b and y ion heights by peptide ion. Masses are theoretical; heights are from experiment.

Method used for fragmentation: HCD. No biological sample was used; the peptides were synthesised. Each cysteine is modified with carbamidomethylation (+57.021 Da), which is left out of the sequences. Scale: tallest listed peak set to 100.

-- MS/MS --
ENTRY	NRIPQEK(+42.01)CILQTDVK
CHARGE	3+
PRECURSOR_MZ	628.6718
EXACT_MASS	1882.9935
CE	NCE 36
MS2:
147.113 = 36 y1
246.181 = 60 y2
271.151 = 79 b2
361.208 = 18 y3
384.235 = 100 b3
454.751 = 22 b7++
462.256 = 49 y4
481.288 = 4 b4
534.766 = 10 b8++
573.813 = 2 y9++
590.314 = 40 y5
591.308 = 13 b9++
609.347 = 52 b5
703.398 = 98 y6
738.389 = 83 b6
750.890 = 3 y12++
816.483 = 54 y7
908.495 = 37 b7
976.513 = 58 y8
1068.526 = 28 b8
1146.619 = 10 y9
1181.609 = 4 b9
1275.661 = 8 y10

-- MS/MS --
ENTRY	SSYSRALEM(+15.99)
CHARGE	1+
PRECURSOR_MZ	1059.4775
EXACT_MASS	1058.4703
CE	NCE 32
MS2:
295.096 = 4 y2
338.135 = 5 b3
408.180 = 4 y3
425.167 = 5 b4
479.217 = 5 y4
581.268 = 45 b5
652.305 = 13 b6
765.389 = 13 b7
894.432 = 100 b8

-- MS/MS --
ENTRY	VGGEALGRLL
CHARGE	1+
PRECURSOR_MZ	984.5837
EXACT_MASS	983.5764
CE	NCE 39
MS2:
157.097 = 21 b2
214.119 = 59 b3
245.186 = 32 y2
343.161 = 93 b4
401.287 = 19 y3
414.198 = 88 b5
458.309 = 40 y4
527.282 = 30 b6
571.393 = 23 y5
584.304 = 9 b7
642.430 = 99 y6
740.405 = 100 b8
828.494 = 12 y8
853.489 = 25 b9
885.515 = 9 y9

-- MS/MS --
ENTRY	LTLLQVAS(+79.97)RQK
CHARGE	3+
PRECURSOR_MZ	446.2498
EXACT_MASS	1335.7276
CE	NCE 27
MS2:
147.113 = 31 y1
215.139 = 100 b2
216.140 = 16 y3++
328.223 = 13 b3
431.272 = 5 y3
505.263 = 35 y8++
561.805 = 74 y9++
598.271 = 10 y4
612.329 = 77 y10++
669.308 = 12 y5
768.376 = 14 y6
1009.519 = 6 y8

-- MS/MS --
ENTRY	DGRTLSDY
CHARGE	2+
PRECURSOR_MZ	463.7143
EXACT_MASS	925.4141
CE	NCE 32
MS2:
173.056 = 1 b2
182.081 = 69 y1
297.108 = 19 y2
315.664 = 2 b6++
329.157 = 8 b3
373.177 = 1 b7++
384.140 = 1 y3
430.204 = 11 b4
543.289 = 24 b5
630.321 = 41 b6
745.348 = 100 b7

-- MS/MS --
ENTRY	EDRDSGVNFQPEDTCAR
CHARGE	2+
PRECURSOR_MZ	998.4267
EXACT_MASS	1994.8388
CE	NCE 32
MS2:
175.119 = 23 y1
246.156 = 6 y2
401.178 = 7 b3
406.187 = 5 y3
507.234 = 100 y4
516.205 = 20 b4
622.261 = 18 y5
751.304 = 2 y6
759.327 = 5 b7
848.357 = 43 y7
873.370 = 7 b8
876.392 = 55 y15++
933.905 = 30 y16++
976.415 = 16 y8
1020.438 = 8 b9
1123.484 = 10 y9
1148.497 = 24 b10
1237.527 = 12 y10
1245.549 = 4 b11
1336.595 = 2 y11
1374.592 = 7 b12
1393.616 = 5 y12
1480.649 = 18 y13
1489.619 = 35 b13
1595.675 = 5 y14

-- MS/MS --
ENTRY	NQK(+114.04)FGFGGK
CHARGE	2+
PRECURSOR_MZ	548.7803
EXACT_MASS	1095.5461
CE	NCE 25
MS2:
147.113 = 5 y1
204.134 = 11 y2
243.109 = 42 b2
261.156 = 28 y3
408.224 = 11 y4
427.730 = 5 y7++
465.246 = 44 y5
485.247 = 43 b3
491.759 = 64 y8++
612.314 = 88 y6
632.315 = 13 b4
689.337 = 3 b5
836.405 = 10 b6
854.452 = 100 y7
893.426 = 5 b7
950.448 = 4 b8
982.510 = 3 y8

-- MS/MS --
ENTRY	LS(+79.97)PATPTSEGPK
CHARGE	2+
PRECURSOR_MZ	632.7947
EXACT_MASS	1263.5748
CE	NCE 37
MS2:
147.113 = 2 y1
244.166 = 6 y2
281.090 = 4 b2
301.187 = 23 y3
358.185 = 8 y7++
408.709 = 3 y8++
430.230 = 6 y4
492.753 = 2 y10++
517.262 = 11 y5
618.309 = 8 y6
715.362 = 100 y7
816.410 = 35 y8
887.447 = 29 y9
984.500 = 9 y10

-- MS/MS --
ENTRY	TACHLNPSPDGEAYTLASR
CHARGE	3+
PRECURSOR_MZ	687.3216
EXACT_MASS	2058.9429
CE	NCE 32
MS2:
173.092 = 6 b2
175.119 = 7 y1
262.151 = 9 y2
333.188 = 18 y3
349.158 = 15 b6++
397.684 = 11 b7++
441.200 = 16 b8++
446.272 = 24 y4
470.182 = 23 b4
547.320 = 58 y5
575.751 = 3 b11++
583.266 = 34 b5
590.286 = 56 y11++
640.272 = 9 b12++
675.791 = 6 b13++
697.309 = 100 b6
710.383 = 67 y6
781.420 = 56 y7
864.388 = 16 b16++
881.393 = 36 b8
910.463 = 9 y8
967.484 = 42 y9
1082.511 = 29 y10
1150.495 = 3 b11
1179.564 = 97 y11

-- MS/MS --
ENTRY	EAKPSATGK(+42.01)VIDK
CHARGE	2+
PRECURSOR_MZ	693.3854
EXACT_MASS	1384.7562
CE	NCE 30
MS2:
147.113 = 11 y1
201.087 = 2 b2
262.140 = 13 y2
329.182 = 8 b3
375.224 = 8 y3
474.292 = 6 y4
529.298 = 14 y10++
584.304 = 8 b6
593.346 = 18 y11++
628.864 = 2 y12++
701.419 = 5 y6
802.467 = 9 y7
873.504 = 7 y8
912.479 = 7 b9
960.536 = 10 y9
1011.547 = 2 b10
1057.589 = 100 y10
1124.631 = 2 b11